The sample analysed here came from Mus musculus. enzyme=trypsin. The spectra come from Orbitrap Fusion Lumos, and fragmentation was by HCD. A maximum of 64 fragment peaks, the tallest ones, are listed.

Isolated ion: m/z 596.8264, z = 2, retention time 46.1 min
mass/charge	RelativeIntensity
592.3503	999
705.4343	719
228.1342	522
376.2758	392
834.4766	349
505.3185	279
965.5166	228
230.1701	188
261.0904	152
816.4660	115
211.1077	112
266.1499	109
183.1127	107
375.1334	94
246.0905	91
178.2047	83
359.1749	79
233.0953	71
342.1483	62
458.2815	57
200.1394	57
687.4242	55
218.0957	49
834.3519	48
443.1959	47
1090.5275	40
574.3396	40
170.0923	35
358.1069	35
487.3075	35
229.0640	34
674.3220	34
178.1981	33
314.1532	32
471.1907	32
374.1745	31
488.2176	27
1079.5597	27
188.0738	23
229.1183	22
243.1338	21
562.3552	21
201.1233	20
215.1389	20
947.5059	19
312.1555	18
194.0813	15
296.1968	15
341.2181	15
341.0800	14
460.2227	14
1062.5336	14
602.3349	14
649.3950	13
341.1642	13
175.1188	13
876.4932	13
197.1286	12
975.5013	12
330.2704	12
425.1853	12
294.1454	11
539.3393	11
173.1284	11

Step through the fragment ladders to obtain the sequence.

Since the precursor at m/z 596.8264 has charge 2+, its neutral mass is 1191.638 Da.

y-ion series, C-terminus onward, starting at 19.018 (water plus a proton):
y1 376.2758: +357.2580 = K(+229.16)
y2 505.3185: +129.0427 = E
y3 592.3503: +87.0318 = S
y4 705.4343: +113.0840 = L/I
y5 834.4766: +129.0423 = E
y6 965.5166: +131.0400 = M
y7 1079.5597: +114.0431 = N
The whole peptide (MH+) lies 113.09 above the last y ion, matching L/I

From the N-terminus, the b series, with one proton (1.007) as its origin:
b2 228.1342: +227.1269 = possibly A + R, or L/I + N, or Q + V
b3 359.1749: +131.0407 = M
b4 488.2176: +129.0427 = E

We match the spectrum to LNMELSEK[+229.1629], calculated mass 1191.637 Da. The ladders do not distinguish L from I.

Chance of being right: 0.99
Interpreted peaks:
* 173.1284 = int LS-CO
* 183.1127 = int LS-H2O
* 200.1394 = a2
* 201.1233 = int LS
* 211.1077 = b2-NH3
* 215.1389 = int EL-CO
* 218.0957 = int NM-CO
* 228.1342 = b2
* 230.1701 = whole tag
* 233.0953 = int ME-CO
* 243.1338 = int EL
* 246.0905 = int NM
* 261.0904 = int ME
* 341.1642 = b3-H2O
* 342.1483 = b3-NH3
* 359.1749 = b3
* 374.1745 = int MEL
* 375.1334 = int NME
* 376.2758 = y1
* 460.2227 = a4
* 471.1907 = b4-NH3
* 487.3075 = y2-H2O
* 488.2176 = b4
* 505.3185 = y2
* 574.3396 = y3-H2O
* 592.3503 = y3
* 687.4242 = y4-H2O
* 705.4343 = y4
* 816.4660 = y5-H2O
* 834.4766 = y5
* 947.5059 = y6-H2O
* 965.5166 = y6
* 1062.5336 = y7-NH3
* 1079.5597 = y7